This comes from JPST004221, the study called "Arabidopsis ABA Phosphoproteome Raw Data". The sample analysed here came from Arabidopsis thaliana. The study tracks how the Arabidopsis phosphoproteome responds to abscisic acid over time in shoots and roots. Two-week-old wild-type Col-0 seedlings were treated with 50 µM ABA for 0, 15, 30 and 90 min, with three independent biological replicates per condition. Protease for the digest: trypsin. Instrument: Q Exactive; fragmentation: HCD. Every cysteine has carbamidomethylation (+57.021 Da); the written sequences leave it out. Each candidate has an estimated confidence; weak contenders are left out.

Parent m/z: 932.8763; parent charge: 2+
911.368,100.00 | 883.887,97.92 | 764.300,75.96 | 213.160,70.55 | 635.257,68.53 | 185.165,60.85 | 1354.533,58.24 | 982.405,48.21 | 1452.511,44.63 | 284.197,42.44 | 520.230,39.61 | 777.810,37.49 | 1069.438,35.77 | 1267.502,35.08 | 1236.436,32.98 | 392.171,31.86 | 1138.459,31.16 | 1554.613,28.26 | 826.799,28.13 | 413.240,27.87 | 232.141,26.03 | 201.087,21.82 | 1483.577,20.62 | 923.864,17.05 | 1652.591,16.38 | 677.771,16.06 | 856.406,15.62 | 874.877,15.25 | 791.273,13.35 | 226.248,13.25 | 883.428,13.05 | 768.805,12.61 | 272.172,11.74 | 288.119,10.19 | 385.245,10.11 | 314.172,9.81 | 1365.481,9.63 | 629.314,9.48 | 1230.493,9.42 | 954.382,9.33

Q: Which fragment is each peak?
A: y2 = 232.141, y3 = 392.171, y4 = 520.230, y5 = 635.257, y6 = 764.300, y7 = 911.368, y8 = 982.405, y9 = 1069.438, y10 = 1236.436, y11 = 1365.481, y12 = 1452.511, y13^2+ = 791.273, y14 = 1652.591, y14^2+ = 826.799, b2 = 213.160, b3 = 284.197, b4 = 413.240, b6 = 629.314, b9 = 954.382, b11 = 1230.493, y10-H3PO4 = 1138.459, y11-H3PO4 = 1267.502, y12-H3PO4 = 1354.533, y12-H3PO4^2+ = 677.771, y13-H3PO4 = 1483.577, y14-H3PO4 = 1554.613, y14-H3PO4^2+ = 777.810, b9-H3PO4 = 856.406, a2 = 185.165, a4 = 385.245, precursor-H3PO4^2+ = 883.887, precursor-H2O^2+ = 923.864, internal AE = 201.087, internal AES = 288.119, internal LAE = 314.172

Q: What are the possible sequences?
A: VLAESES(ph)SAFEDQCGR - almost certain

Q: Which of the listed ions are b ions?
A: b2, b3, b4, b6, b9 and b11.

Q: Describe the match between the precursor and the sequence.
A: Calculation gives m/z 932.8746, hence an error of +1.8 ppm.

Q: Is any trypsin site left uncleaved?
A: Missed cleavages: none.